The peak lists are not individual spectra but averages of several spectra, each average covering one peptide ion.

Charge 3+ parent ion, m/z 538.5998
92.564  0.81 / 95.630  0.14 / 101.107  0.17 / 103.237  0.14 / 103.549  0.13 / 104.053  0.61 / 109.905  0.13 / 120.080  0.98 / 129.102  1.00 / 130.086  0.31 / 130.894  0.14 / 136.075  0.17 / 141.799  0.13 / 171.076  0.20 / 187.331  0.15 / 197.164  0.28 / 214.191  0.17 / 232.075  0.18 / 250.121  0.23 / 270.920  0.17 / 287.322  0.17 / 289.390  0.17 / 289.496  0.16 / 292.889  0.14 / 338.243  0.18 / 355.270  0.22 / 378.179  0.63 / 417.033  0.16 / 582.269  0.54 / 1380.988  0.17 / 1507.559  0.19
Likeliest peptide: KIILC[+57.0215]TGDMGFGACK
Chance of being right: 0.90
Formula: C69H116N18O20S3
Backbone bonds with an ion: 4 of 14
From protein: Serine--tRNA ligase (serS, P0A8L1)
Residues the ladder does not order: K1-I3, L4-M9, G10-F11, G12-A13, C14-K15
What each peak is: {"101.107": "a1", "104.053": "imm(M)", "120.080": "imm(F)", "129.102": "y1-H2O", "130.086": "y1-NH3", "214.191": "a2", "232.075": "internal-GAC", "250.121": "y2", "338.243": "b3-NH3", "355.270": "b3", "378.179": "y4", "582.269": "y6"}

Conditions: This one is from Escherichia coli. Fragmentation technique: HCD.